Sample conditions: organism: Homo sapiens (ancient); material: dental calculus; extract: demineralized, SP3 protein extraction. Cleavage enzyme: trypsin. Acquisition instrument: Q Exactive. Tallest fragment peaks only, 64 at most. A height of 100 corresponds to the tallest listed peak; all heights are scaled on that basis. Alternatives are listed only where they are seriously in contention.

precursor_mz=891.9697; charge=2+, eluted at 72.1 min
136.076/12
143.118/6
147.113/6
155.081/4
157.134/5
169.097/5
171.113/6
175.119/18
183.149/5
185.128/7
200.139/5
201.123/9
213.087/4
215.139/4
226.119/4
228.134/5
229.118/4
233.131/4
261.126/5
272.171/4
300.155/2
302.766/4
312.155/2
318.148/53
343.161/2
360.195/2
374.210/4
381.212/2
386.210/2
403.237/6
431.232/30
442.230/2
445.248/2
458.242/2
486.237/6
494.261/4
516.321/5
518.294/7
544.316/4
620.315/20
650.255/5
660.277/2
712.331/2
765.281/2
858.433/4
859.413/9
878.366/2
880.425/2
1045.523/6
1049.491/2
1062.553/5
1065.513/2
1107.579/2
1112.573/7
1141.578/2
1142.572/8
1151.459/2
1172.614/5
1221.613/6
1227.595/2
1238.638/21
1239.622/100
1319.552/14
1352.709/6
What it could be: {"AVM(ox)ILPPSVPQ(deam)DLTER": 0.90}
Monoisotopic mass: 1781.9233 Da; Precursor error: +0.8 ppm; Bond coverage: 9 of 15; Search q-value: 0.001; Stretches of unproven order: A1-V2, S8-V9, P10-D12, L13-E15
Annotated peaks: y1 (175.119), y4 (518.294), y7 (859.413), y9 (1045.523), y10 (1142.572), y11 (1239.622), y11²⁺ (620.315), y12 (1352.709), b2 (171.113), b3 (318.148), b4 (431.232), b5 (544.316), y11-H2O (1221.613), a2 (143.118), a4 (403.237), a5 (516.321), internal DL-CO (201.123), internal LT (215.139), internal DL (229.118), internal M(ox)I-CO (233.131), internal M(ox)I (261.126), internal VM(ox)I (360.195), internal M(ox)IL (374.210), internal PPSV (381.212)